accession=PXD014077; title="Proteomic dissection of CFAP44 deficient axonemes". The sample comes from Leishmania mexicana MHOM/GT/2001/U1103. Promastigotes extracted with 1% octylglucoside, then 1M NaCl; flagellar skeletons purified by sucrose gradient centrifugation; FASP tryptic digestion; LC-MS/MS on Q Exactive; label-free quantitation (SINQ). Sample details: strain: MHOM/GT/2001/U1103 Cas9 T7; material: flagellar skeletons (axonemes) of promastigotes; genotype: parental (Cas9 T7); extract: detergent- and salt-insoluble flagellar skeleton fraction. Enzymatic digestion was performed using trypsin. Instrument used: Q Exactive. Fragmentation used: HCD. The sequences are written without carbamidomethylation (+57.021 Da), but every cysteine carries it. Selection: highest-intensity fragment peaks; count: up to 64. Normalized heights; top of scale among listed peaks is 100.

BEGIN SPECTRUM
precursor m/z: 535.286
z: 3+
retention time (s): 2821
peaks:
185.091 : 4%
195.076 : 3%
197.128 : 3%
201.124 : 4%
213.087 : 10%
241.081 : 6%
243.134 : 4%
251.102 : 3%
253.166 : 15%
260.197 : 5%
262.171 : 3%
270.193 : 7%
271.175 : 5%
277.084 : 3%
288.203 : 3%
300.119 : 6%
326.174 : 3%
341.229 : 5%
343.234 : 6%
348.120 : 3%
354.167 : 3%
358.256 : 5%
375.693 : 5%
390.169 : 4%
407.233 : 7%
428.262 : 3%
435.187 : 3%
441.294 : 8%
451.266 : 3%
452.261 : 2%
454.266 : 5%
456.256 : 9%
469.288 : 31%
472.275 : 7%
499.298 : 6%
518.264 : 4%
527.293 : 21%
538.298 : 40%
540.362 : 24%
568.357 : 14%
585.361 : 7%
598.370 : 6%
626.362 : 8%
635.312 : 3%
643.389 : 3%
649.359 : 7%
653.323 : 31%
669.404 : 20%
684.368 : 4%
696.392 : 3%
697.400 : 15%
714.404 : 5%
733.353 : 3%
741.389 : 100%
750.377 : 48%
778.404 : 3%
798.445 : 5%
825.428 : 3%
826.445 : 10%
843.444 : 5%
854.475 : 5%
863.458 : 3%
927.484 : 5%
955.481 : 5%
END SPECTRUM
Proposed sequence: LRGEAVDLPDSYLR (confidence 99%)
Modified residues: none; Bond coverage: 10 of 13; Protein match: Uncharacterized protein (LMXM_16_1100, E9AQR9); Species: Leishmania mexicana; Residues whose order the peaks leave open: L1-R2, G3-E4, L13-R14
Explained peaks: 288.203 [y2]; 451.266 [y3]; 538.298 [y4]; 653.323 [y5]; 750.377 [y6]; 375.693 [y6++]; 863.458 [y7]; 270.193 [b2]; 456.256 [b4]; 527.293 [b5]; 626.362 [b6]; 741.389 [b7]; 854.475 [b8]; 271.175 [y2-NH3]; 635.312 [y5-H2O]; 733.353 [y6-NH3]; 253.166 [b2-NH3]; 428.262 [a4]; 499.298 [a5]; 598.370 [a6]; 185.091 [int. PD-CO]; 213.087 [int. PD]; 251.102 [int. SY]; 300.119 [int. PDS]; 326.174 [int. DLP]